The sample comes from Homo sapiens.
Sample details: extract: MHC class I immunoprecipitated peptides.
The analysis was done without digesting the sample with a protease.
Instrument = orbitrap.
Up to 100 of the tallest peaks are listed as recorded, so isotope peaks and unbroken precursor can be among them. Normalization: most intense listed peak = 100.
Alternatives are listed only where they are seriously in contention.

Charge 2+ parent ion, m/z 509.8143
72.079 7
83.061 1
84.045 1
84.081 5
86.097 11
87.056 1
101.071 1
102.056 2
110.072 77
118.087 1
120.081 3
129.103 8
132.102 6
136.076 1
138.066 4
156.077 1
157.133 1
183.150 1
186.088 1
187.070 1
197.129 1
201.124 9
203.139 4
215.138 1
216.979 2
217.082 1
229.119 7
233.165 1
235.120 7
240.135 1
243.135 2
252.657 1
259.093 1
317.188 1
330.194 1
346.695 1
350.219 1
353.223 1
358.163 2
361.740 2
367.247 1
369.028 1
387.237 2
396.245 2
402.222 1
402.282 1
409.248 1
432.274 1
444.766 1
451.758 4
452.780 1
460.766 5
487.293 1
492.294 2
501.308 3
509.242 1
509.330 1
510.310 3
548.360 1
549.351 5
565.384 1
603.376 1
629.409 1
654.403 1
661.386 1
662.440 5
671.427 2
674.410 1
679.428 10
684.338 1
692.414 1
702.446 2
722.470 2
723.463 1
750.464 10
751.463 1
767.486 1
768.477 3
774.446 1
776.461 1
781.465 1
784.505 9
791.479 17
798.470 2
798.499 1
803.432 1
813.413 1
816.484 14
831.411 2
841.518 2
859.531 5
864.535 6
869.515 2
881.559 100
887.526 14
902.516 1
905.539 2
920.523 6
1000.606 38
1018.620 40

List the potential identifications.
HPIRVVNAL
ID confidence: 99%
Other contenders: n/a

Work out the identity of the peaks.
- imm(V), 72.08
- imm(L/I), 86.10
- imm(N), 87.06
- imm(H), 110.07
- y1, 132.10
- int NA, 186.09
- y2, 203.14
- b2, 235.12
- b4++, 252.66
- y3, 317.19
- b3-H2O, 330.19
- int PIR, 367.25
- precursor-NH3++, 501.31
- int PIRVV, 565.38
- b5, 603.38
- y6-NH3, 654.40
- y6, 671.43
- int PIRVVN, 679.43
- b6, 702.45
- y7-NH3, 767.49
- y7, 784.51
- b7-H2O, 798.47
- b7, 816.48
- a8, 859.53
- y8-NH3, 864.54
- b8-H2O, 869.52
- y8, 881.56
- b8, 887.53
- precursor, 1018.62

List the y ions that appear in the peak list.
y1, y2, y3, y6, y7 and y8.

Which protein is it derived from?
Armadillo-like helical domain-containing protein 3 (ARMH3, Q5T2E6), residues 93 to 101.